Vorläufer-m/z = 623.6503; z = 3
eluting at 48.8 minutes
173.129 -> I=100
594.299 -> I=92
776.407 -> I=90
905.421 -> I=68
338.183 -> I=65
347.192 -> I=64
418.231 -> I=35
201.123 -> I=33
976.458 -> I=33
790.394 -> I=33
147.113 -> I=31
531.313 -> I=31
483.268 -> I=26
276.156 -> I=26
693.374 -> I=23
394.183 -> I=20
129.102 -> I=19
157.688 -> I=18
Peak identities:
147.113: y1
276.156: y2
347.192: y3
418.231: y4
531.313: y5
790.394: y8
905.421: y9
976.458: y10
201.123: b2
338.183: b3
594.299: b6
693.374: b7
129.102: y1-18
776.407: b8-18
173.129: a2
394.183: int(HAGQ)
Possible peptides:
1. SIHAGQVTVADGSDLAAEK, probability 99%
Calculated monoisotopic mass: 1867.9276 Da | Error: +0.8 ppm | Explained intensity: 95% | Observed mass: 1867.929 Da | Order taken from the database: S1-I2, A4-Q6, T8-V9, G12-D14

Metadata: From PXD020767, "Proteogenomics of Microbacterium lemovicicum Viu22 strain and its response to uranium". The origin of the sample is Microbacterium sp. LEw-1055. The sample: strain: Viu22. The peptides come from proteins digested with trypsin. Tandem mass spectra were obtained on Q Exactive HF.